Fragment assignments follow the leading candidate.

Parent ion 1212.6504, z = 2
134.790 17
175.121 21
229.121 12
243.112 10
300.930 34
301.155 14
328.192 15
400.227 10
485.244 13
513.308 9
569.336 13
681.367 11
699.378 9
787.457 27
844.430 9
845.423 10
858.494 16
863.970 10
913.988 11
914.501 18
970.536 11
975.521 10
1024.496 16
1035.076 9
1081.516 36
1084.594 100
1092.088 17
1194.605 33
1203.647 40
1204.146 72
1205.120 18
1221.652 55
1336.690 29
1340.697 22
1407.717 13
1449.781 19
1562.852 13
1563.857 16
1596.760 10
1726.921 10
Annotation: {"175.121": "y1", "229.121": "int LD", "243.112": "int NGA", "485.244": "b5", "681.367": "b7-18", "699.378": "b7", "787.457": "y7", "844.430": "b8-18", "845.423": "b8-17", "858.494": "y8", "913.988": "y16^2", "970.536": "y17^2", "975.521": "b9", "1084.594": "y10", "1203.647": "b11", "1204.146": "p-17^2", "1221.652": "y11", "1336.690": "y12", "1340.697": "b12", "1449.781": "y13", "1562.852": "y14", "1563.857": "y14 iso1"}
Possible identities:
#1 EINGALTYLLDHPEAPLSALMR (0.99)
PTMs: none
Calculated mass: 2423.2519 Da
Share of listed intensity explained: 64%
Cleavages seen: 11 of 21
Precursor neutral mass: 2423.286 Da

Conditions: Conditions of this sample: material: bacterial cells; medium: meat simulation medium; time: exponential growth phase. Protease: trypsin. Instrument: Q Exactive HF-X; fragmentation: HCD.